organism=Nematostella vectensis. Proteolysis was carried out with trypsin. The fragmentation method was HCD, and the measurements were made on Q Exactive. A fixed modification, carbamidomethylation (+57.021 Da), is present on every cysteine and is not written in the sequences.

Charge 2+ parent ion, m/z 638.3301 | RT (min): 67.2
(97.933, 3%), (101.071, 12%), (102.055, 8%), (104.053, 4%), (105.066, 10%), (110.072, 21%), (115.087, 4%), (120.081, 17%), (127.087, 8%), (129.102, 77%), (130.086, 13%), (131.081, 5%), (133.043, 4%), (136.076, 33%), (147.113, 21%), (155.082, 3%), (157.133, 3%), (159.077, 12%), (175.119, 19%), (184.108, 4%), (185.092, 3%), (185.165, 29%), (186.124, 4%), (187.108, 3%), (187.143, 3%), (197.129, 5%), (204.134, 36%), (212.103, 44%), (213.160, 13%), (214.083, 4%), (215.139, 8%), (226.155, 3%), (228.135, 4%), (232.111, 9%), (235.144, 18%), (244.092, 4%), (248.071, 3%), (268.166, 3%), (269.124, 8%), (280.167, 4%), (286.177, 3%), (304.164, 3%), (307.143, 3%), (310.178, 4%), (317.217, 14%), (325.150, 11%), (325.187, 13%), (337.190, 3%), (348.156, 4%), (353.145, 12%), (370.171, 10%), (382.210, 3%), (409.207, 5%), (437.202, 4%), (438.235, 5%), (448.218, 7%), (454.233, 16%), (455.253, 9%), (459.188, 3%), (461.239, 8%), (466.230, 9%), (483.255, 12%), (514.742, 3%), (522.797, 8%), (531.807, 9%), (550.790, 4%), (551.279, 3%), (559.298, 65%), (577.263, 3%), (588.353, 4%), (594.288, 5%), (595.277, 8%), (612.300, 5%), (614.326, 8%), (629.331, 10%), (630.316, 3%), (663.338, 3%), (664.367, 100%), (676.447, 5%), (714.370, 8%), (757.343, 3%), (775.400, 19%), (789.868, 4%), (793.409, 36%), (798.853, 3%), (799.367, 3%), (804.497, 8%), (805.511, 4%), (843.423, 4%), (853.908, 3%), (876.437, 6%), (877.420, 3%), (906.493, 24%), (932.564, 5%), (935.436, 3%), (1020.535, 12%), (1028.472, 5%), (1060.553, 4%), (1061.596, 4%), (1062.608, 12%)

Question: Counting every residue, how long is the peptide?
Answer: 12 residues long.

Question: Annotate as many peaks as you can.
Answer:
| m/z | ion |
|---|---|
| 147.113 | y1 |
| 204.134 | y2 |
| 317.217 | y3 |
| 664.367 | y6 |
| 793.409 | y7 |
| 906.493 | y8 |
| 1020.535 | y9 |
| 559.298 | y10²⁺ |
| 159.077 | b2 |
| 370.171 | b4 |
| 483.255 | b5 |
| 612.300 | b6 |
| 129.102 | y1-H2O |
| 130.086 | y1-NH3 |
| 186.124 | y2-H2O |
| 187.108 | y2-NH3 |
| 775.400 | y7-H2O |
| 550.790 | y10-NH3²⁺ |
| 353.145 | b4-NH3 |
| 466.230 | b5-NH3 |
| 594.288 | b6-H2O |
| 595.277 | b6-NH3 |
| 131.081 | a2 |
| 228.135 | a3 |
| 629.331 | precursor-H2O²⁺ |
| 127.087 | internal GP-CO |
| 155.082 | internal GP |
| 184.108 | internal PN-CO |
| 185.092 | internal PS |
| 212.103 | internal PN |
| 269.124 | internal GPN |
| 325.187 | internal PNL |
| 348.156 | internal PSY |
| 382.210 | internal GPNL |
| 454.233 | internal PNLE |
| 461.239 | internal PSYI |
| 551.279 | internal PNLEP |
| 102.055 | imm(E) |
| 136.076 | imm(Y) |

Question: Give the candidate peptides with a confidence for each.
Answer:
1. TGPNLEPSYIGK [very strong, 99%]

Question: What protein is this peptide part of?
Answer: Ubiquitin carboxyl-terminal hydrolase (NEMVEDRAFT_v1g207805, A7S704), residues 105 to 116.

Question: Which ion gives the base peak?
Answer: Identity of m/z 664.367: y6 - the last 6 residues (PSYIGK), charge 1+.